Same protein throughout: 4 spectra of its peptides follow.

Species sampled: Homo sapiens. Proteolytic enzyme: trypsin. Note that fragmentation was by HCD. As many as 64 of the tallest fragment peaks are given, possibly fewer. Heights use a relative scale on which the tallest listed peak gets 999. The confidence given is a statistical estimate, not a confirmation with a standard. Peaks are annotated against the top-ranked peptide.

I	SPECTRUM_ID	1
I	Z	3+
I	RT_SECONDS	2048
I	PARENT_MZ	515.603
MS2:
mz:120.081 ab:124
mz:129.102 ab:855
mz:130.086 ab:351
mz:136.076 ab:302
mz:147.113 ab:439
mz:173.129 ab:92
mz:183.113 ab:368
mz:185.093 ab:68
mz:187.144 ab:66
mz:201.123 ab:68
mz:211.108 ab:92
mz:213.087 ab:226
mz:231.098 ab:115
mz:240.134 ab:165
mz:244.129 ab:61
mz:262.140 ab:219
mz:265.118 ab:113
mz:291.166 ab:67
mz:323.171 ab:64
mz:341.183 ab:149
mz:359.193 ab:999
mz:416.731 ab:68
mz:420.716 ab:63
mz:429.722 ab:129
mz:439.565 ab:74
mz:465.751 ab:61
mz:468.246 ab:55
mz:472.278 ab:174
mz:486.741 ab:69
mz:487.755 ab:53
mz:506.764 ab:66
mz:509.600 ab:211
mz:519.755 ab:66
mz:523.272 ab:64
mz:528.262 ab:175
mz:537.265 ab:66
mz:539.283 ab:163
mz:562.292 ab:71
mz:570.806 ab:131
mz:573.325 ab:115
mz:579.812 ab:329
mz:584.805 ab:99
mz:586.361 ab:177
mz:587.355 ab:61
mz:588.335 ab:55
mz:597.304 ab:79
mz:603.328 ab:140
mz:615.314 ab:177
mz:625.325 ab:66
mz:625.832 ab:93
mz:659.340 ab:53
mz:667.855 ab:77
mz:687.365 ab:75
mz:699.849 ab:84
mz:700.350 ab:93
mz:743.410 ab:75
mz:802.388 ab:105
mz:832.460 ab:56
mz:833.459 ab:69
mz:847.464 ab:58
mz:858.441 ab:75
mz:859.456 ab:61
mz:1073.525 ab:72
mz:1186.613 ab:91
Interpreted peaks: 147.113 -> y1 +K, 262.140 -> y2 +D, 359.193 -> y3 +P, 472.278 -> y4 +I, 573.325 -> y5 +T, 687.365 -> y6 +N, 802.388 -> y7 +D, 465.751 -> y8 2+ +K, 539.283 -> y9 2+ +F, 603.328 -> y10 2+ +K, 667.855 -> y11 2+ +E, 211.108 -> b2 +[Gln->pyro-Glu]-QV, 468.246 -> b4 +EK, 615.314 -> b5 +F, 743.410 -> b6 +K, 858.441 -> b7 +D, 429.722 -> b7 2+, 486.741 -> b8 2+ +N, 1073.525 -> b9 +T, 537.265 -> b9 2+, 1186.613 -> b10 +I, 699.849 -> b12 2+ +PD, 129.102 -> y1-H2O, 130.086 -> y1-NH3, 244.129 -> y2-H2O, 341.183 -> y3-H2O, 659.340 -> y11-NH3 2+, 597.304 -> b5-H2O, 420.716 -> b7-H2O 2+, 528.262 -> b9-H2O 2+, 584.805 -> b10-H2O 2+, 183.113 -> a2, 509.600 -> p-H2O 3+, 185.093 -> int(PD-CO), 213.087 -> int(PD), 120.081 -> F immonium, 700.350 -> b12 2+ iso1
Best candidate: [Gln->pyro-Glu]-QVEKFKDNTIPDK, 0.99

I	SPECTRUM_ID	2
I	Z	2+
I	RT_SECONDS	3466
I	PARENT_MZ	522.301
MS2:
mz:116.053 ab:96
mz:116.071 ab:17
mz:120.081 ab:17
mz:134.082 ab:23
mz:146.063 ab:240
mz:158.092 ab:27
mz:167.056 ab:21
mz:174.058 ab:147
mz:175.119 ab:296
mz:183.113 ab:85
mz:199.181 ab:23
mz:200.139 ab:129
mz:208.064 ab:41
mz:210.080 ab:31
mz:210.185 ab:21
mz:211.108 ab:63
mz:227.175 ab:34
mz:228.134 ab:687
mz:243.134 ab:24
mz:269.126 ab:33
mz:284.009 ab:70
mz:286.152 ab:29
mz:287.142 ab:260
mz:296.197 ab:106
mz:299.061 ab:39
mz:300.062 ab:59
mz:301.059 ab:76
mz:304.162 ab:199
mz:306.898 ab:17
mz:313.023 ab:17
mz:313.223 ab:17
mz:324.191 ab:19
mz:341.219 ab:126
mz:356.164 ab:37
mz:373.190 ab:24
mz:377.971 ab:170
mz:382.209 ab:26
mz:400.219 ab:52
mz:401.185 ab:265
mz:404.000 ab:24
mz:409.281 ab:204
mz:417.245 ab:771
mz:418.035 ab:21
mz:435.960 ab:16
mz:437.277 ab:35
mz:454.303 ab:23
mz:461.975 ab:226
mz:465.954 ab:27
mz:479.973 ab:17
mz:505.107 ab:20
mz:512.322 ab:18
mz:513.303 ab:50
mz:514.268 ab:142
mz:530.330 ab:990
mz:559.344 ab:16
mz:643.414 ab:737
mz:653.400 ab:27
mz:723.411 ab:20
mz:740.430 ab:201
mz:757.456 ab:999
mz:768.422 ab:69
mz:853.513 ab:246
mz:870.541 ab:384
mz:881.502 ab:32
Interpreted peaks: 175.119 -> y1 +R, 304.162 -> y2 +E, 417.245 -> y3 +L, 530.330 -> y4 +L, 643.414 -> y5 +L, 757.456 -> y6 +N, 870.541 -> y7 +L, 174.058 -> b1 +[Acetyl]-M, 287.142 -> b2 +L, 401.185 -> b3 +N, 514.268 -> b4 +L, 740.430 -> b6 +LL, 158.092 -> y1-NH3, 286.152 -> y2-H2O, 400.219 -> y3-NH3, 512.322 -> y4-H2O, 853.513 -> y7-NH3, 723.411 -> b6-NH3, 146.063 -> a1, 373.190 -> a3, 199.181 -> int(LL-CO), 200.139 -> int(LN-CO), 227.175 -> int(LL), 228.134 -> int(LN), 243.134 -> int(LE), 341.219 -> int(LNL), 454.303 -> int(LNLL)
Best candidate: [Acetyl]-MLNLLLER, 0.99

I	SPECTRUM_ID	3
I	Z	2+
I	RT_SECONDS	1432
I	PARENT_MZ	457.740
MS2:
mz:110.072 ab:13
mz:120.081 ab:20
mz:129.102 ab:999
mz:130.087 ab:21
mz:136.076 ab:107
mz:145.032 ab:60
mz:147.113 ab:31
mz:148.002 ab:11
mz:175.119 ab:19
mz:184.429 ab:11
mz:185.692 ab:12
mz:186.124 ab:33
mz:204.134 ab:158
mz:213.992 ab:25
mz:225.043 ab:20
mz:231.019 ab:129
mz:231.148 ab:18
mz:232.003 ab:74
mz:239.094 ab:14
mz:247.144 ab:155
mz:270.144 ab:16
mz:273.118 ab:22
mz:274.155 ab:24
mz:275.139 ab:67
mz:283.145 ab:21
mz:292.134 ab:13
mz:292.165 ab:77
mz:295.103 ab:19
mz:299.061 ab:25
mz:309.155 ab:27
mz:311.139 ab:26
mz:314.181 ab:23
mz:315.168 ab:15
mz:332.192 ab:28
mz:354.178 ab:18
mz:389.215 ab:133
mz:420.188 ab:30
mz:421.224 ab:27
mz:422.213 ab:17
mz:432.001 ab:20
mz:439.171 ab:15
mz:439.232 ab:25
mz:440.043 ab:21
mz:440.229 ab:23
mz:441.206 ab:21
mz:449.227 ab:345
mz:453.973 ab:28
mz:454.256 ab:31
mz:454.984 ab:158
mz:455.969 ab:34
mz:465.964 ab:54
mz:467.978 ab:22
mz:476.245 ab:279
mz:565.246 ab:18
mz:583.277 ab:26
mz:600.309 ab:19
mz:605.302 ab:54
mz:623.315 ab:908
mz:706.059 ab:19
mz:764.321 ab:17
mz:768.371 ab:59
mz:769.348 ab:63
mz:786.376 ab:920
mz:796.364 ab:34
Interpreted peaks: 147.113 -> y1 +K, 204.134 -> y2 +G, 332.192 -> y3 +Q, 389.215 -> y4 +G, 476.245 -> y5 +S, 623.315 -> y6 +F, 786.376 -> y7 +Y, 292.165 -> b2 +KY, 439.232 -> b3 +F, 768.371 -> b7, 129.102 -> y1-H2O, 130.087 -> y1-NH3, 186.124 -> y2-H2O, 314.181 -> y3-H2O, 315.168 -> y3-NH3, 605.302 -> y6-H2O, 769.348 -> y7-NH3, 274.155 -> b2-H2O, 275.139 -> b2-NH3, 421.224 -> b3-H2O, 422.213 -> b3-NH3, 283.145 -> b5-H2O 2+, 449.227 -> p-NH3 2+, 273.118 -> int(SGQ), 311.139 -> int(YF), 420.188 -> int(FSGQ), 120.081 -> F immonium, 136.076 -> Y immonium
Best candidate: KYFSGQGK, 0.99

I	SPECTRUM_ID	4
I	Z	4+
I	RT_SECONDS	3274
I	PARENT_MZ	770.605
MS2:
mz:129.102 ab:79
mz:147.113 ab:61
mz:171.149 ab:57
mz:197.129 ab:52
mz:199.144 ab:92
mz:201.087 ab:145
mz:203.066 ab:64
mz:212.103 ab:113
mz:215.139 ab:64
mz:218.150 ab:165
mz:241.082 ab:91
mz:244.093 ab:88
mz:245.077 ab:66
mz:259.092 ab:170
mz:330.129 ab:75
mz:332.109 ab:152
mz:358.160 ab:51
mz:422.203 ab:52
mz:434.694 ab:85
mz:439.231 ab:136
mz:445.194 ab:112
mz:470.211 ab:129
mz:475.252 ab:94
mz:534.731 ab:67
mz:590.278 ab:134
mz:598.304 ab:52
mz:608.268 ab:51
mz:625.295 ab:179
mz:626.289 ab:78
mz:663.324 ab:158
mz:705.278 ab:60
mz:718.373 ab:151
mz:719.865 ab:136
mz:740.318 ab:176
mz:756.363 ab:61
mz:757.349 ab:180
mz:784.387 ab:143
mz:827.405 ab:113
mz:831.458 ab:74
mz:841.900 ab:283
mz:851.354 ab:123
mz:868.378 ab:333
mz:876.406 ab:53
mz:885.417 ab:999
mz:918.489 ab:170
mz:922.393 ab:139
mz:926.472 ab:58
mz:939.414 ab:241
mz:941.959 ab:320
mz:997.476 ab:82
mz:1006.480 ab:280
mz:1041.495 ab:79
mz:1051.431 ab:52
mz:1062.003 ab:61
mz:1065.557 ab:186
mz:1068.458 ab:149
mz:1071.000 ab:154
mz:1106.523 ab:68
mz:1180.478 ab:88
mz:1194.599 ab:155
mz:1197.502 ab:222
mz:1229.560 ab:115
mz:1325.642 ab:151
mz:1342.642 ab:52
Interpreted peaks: 147.113 -> y1 +K, 218.150 -> y2 +A, 475.252 -> y4 +QE, 590.278 -> y5 +D, 718.373 -> y6 +K, 831.458 -> y7 +L, 918.489 -> y8 +S, 1065.557 -> y9 +F, 1194.599 -> y10 +E, 1325.642 -> y11 +M, 663.324 -> y11 2+, 719.865 -> y12 2+ +L, 784.387 -> y13 2+ +E, 841.900 -> y14 2+ +D, 885.417 -> y15 2+ +S, 941.959 -> y16 2+ +I, 1006.480 -> y17 2+ +E, 1071.000 -> y18 2+ +E, 1106.523 -> y19 2+ +A, 212.103 -> b2 +NP, 439.231 -> b4 +NL, 625.295 -> b6 +GE, 740.318 -> b7 +D, 868.378 -> b8 +Q, 939.414 -> b9 +A, 1068.458 -> b10 +E, 1197.502 -> b11 +E, 129.102 -> y1-H2O, 876.406 -> y15-H2O 2+, 997.476 -> y17-H2O 2+, 1062.003 -> y18-H2O 2+, 422.203 -> b4-NH3, 608.268 -> b6-NH3, 851.354 -> b8-NH3, 922.393 -> b9-NH3, 1051.431 -> b10-NH3, 1180.478 -> b11-NH3, 201.087 -> int(AE), 203.066 -> int(SD), 241.082 -> int(EE-H2O), 244.093 -> int(DQ), 245.077 -> int(ED), 259.092 -> int(EE), 330.129 -> int(AEE), 332.109 -> int(SDE), 358.160 -> int(DEL), 445.194 -> int(EISD)
Best candidate: NPNLGEDQAEEISDELMEFSLKDQEAK, 0.95

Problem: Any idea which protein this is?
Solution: M-phase inducer phosphatase 3 (CDC25C, P30307).

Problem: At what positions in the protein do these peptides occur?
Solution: MLNLLLER (28-35), NPNLGEDQAEEISDELMEFSLKDQEAK (179-205), QVEKFKDNTIPDK (228-240), KYFSGQGK (244-251).

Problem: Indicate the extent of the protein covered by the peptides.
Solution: 12% coverage, from 56 of 473 residues.